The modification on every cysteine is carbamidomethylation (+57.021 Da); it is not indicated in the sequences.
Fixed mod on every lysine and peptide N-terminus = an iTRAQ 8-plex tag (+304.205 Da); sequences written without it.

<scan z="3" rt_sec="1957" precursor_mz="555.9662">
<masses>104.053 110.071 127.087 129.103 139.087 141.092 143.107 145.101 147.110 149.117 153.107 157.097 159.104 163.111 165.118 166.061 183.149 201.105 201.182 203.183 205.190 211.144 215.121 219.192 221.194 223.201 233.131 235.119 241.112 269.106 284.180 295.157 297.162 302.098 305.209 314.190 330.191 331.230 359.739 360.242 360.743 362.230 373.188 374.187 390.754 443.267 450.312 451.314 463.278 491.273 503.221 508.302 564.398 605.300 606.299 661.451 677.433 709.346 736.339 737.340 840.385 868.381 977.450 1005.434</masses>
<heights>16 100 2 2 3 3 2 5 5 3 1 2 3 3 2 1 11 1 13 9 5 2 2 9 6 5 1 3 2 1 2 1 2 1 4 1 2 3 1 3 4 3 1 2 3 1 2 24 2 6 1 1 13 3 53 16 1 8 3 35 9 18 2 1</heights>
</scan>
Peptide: GEDMMHPLK
Estimated probability: 99%
Formula: C58[13C]14H120N18[15N]2O20S2
Error: -4.3 ppm
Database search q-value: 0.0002
Residues the ladder does not order: none
Peak annotations: 451.314 (y_1) | 564.398 (y_2) | 661.451 (y_3) | 331.230 (y_3++) | 362.230 (b_1) | 491.273 (b_2) | 606.299 (b_3) | 737.340 (b_4) | 868.381 (b_5) | 1005.434 (b_6) | 503.221 (b_6++) | 463.278 (a_2) | 709.346 (a_4) | 840.385 (a_5) | 183.149 (int. PL-CO) | 211.144 (int. PL) | 235.119 (int. HP) | 241.112 (int. MH-CO) | 269.106 (int. MH) | 104.053 (M immonium) | 110.071 (H immonium) | 305.209 (intact tag)

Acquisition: The sample under study is from Capra hircus. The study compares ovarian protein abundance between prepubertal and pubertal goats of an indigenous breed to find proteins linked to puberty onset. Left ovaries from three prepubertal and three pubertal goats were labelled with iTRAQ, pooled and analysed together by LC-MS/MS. Conditions of this sample: strain: Anhui white goat; material: ovary; itraq mix: prepubertal and pubertal ovaries. Digestion was done with trypsin. Instrument | Q Exactive HF.